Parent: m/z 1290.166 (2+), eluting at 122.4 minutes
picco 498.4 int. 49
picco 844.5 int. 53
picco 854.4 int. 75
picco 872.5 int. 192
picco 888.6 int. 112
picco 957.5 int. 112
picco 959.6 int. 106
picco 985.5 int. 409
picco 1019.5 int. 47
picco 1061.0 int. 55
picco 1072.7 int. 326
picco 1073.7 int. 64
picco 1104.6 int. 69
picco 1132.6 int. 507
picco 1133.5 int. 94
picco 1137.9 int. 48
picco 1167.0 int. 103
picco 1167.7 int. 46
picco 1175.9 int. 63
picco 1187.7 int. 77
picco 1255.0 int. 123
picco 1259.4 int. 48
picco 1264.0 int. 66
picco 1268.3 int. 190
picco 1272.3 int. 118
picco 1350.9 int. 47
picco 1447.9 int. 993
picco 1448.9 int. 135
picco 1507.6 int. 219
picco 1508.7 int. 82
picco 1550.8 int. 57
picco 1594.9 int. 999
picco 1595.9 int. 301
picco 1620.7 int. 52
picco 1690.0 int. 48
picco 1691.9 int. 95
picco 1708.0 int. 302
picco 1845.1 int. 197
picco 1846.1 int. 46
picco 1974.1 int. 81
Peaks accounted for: 498.4 = y4, 888.6 = y8, 959.6 = y9, 1072.7 = y10, 1187.7 = y11, 1350.9 = y12, 1447.9 = y13, 1594.9 = y14, 1708.0 = y15, 1845.1 = y16, 1974.1 = y17, 1175.9 = y20²⁺, 872.5 = b7, 985.5 = b8, 1132.6 = b9, 1507.6 = b12, 1620.7 = b13, 1691.9 = b14, 1690.0 = y15-H2O, 854.4 = b7-H2O, 844.5 = a7, 957.5 = a8, 1104.6 = a9, 1073.7 = y10 13C, 1133.5 = b9 13C, 1448.9 = y13 13C, 1508.7 = b12 13C, 1595.9 = y14 13C, 1846.1 = y16 13C
Candidate sequences:
1. TQQTFEHIFPYDIASTTTPLLR, probability 99%
PTMs: none; Monoisotopic mass: 2578.3068 Da; Bonds covered: 12 of 21; Taxon: Staphylococcus aureus; Neutral mass: 2578.317 Da

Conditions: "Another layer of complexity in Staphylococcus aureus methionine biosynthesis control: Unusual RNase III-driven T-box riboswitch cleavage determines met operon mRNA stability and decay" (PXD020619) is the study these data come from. Source species: Staphylococcus aureus subsp. aureus str. Newman. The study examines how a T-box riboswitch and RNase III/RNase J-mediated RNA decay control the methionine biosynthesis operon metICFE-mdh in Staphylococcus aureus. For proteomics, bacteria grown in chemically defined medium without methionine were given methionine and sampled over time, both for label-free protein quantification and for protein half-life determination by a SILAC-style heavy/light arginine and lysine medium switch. Sample conditions: strain: Newman; material: cells; medium: chemically defined medium without methionine; treatment: methionine addition after methionine deprivation; dose: 10 mM methionine; time: 60 min after methionine addition; method: Orbitrap Elite, label-free. The enzyme used for digestion was trypsin. These are CID spectra. Expect fragment mass errors of up to 0.5 m/z.